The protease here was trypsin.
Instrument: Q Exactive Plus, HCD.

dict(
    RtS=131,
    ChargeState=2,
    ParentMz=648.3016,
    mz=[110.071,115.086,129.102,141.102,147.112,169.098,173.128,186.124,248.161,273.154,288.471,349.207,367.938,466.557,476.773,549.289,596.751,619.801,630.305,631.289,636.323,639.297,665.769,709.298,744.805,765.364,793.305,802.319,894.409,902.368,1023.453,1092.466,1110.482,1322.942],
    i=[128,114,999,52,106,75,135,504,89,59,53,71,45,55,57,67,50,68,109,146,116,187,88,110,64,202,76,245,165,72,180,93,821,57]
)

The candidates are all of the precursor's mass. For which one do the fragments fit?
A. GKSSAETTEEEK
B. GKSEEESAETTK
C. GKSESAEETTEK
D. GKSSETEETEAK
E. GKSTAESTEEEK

Answer: B, GKSEEESAETTK.

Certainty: 0.99
Peaks accounted for: y1 (147.112), y2 (248.161), y3 (349.207), y5 (549.289), y6 (636.323), y7 (765.364), y8 (894.409), y9 (1023.453), y10 (1110.482), y11^2 (619.801), b2 (186.124), b3 (273.154), y1-18 (129.102), y10-18 (1092.466), b2-17 (169.098), parent-18^2 (639.297)